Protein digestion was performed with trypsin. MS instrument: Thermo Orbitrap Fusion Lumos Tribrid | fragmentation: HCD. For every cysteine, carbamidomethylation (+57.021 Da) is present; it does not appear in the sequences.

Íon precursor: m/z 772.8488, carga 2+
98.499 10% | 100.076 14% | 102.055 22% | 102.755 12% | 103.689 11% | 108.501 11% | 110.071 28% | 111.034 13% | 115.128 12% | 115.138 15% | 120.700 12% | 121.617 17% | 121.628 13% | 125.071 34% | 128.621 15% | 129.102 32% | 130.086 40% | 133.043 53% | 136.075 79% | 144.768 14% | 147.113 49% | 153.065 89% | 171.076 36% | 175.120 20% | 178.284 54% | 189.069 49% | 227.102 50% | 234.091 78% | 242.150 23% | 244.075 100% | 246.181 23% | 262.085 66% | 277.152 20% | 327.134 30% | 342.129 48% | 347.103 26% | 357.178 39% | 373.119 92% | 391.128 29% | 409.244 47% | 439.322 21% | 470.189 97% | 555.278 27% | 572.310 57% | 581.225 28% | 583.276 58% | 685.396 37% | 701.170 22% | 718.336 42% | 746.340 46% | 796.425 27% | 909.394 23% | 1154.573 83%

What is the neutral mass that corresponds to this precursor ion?
1543.683 Da; that is (m/z − 1.00728) times 2.

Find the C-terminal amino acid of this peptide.
K, that is, lysine.

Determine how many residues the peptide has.
It contains 12 residues.

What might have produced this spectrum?
CTEPEDQLYYVK 99%

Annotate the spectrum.
b2-H2O+ 244.075; int(PEDQ) 470.189; b3-H2O+ 373.119; y9+ 1154.573; Y immonium 136.075; a2+ 234.091; b2+ 262.085; int(PEDQL) 583.276; y4+ 572.310; a1+ 133.043; int(EP) 227.102; y1+ 147.113; int(PED) 342.129; y3+ 409.244; int(PEDQLY) 746.340; y1-NH3+ 130.086; int(DQL) 357.178; y5+ 685.396; y1-H2O+ 129.102; int(YY) 327.134; b3+ 391.128; y4-NH3+ 555.278; y6-NH3+ 796.425; int(QL) 242.150; y2+ 246.181; E immonium 102.055; int(LY) 277.152